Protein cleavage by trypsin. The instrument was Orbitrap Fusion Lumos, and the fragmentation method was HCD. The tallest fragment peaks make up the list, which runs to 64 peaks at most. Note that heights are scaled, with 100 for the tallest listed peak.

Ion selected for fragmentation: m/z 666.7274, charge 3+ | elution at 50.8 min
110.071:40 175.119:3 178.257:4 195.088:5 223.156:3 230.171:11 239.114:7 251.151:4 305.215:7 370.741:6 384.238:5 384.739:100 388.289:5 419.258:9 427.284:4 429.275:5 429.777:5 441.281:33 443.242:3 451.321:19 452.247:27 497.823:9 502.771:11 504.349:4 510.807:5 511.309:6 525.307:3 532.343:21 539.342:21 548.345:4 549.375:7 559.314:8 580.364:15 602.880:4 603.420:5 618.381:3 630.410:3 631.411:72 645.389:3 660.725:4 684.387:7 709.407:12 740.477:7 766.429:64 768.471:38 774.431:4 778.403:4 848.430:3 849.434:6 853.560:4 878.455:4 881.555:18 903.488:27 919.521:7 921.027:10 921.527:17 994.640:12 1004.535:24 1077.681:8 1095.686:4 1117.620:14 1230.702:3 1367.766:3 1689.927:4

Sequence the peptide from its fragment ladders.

Neutral mass 1997.160 Da (precursor m/z 666.7274, 3+).

From the C-terminus, the y series, with water plus one proton (19.018) as its origin:
y1 451.321: +432.303 = K(+304.21)
y2 580.364: +129.043 = E
y3 709.407: +129.043 = E
y4 766.429: +57.022 = G
y5 903.488: +137.059 = H
y6 1004.535: +101.047 = T
y7 1117.620: +113.085 = L/I
y8 1230.702: +113.082 = L/I
y9 1367.766: +137.064 = H
Last y ion to whole peptide (MH+): 630.40 = an unread stretch

From a start of one proton (1.007), the b ions read from the N-terminal end:
b1 419.258: +418.251 = N with the terminal +304.21
b2 532.343: +113.085 = L/I
b3 631.411: +99.068 = V
b4 768.471: +137.060 = H
b5 881.555: +113.084 = L/I
b6 994.640: +113.085 = L/I
b7 1095.686: +101.046 = T

Match: (tmtpro)-NLVHIITHGEEK(tmtpro), calculated mass 1997.156 Da. The mass differences alone cannot distinguish L from I.

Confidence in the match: 0.99
Peaks accounted for: 451.321 y1, 580.364 y2, 709.407 y3, 766.429 y4, 903.488 y5, 452.247 y5 2+, 1004.535 y6, 502.771 y6 2+, 1117.620 y7, 559.314 y7 2+, 1230.702 y8, 1367.766 y9, 684.387 y9 2+, 419.258 b1, 532.343 b2, 631.411 b3, 768.471 b4, 384.739 b4 2+, 881.555 b5, 441.281 b5 2+, 994.640 b6, 497.823 b6 2+, 1095.686 b7, 548.345 b7 2+, 645.389 b9 2+, 774.431 b11 2+, 443.242 y5-H2O 2+, 1077.681 b7-H2O, 539.342 b7-H2O 2+, 504.349 a2, 603.420 a3, 740.477 a4, 853.560 a5, 660.725 prec-H2O 3+, 195.088 int HG, 223.156 int HI-CO, 239.114 int TH, 251.151 int HI, 110.071 imm. H, 305.215 cleaved tag